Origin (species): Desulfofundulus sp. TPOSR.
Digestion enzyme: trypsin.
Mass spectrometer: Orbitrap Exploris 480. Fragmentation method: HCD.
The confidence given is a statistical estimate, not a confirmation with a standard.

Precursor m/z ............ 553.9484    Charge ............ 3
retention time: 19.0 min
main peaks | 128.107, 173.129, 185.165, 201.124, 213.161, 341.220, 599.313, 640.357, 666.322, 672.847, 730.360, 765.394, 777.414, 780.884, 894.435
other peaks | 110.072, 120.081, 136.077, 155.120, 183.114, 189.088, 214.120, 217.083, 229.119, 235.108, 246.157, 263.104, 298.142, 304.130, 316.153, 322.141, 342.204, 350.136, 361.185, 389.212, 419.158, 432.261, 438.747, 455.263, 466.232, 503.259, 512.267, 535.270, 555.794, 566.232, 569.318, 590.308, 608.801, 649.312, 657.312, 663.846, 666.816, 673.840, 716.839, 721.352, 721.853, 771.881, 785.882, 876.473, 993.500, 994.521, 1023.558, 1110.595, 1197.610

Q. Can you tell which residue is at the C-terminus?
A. K (lysine).

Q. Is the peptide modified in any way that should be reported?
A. None.

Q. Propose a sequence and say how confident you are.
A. VTDFSSFVHAHREK - firm

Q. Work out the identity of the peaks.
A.
immonium H 110.072
immonium F 120.081
a2 173.129
b2-18 183.114
TD-28 internal 189.088
b2 201.124
TD internal 217.083
FS internal 235.108
DF internal 263.104
b3-18 298.142
FSS-18 internal 304.130
b3 316.153
FSS internal 322.141
DFS internal 350.136
y6(2+) 389.212
y3 432.261
y7(2+) 438.747
y9(2+) 555.794
y4 569.318
y10-18(2+) 590.308
y10(2+) 599.313
y5 640.357
y11-18(2+) 663.846
y11(2+) 672.847
y12-18(2+) 721.352
y12-17(2+) 721.853
y12(2+) 730.360
y13-18(2+) 771.881
y6 777.414
y13(2+) 780.884
y8 1023.558
y9 1110.595
y10 1197.610

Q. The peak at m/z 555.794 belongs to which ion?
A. m/z 555.794 is y9(2+): the last 9 residues (SFVHAHREK), charge 2+.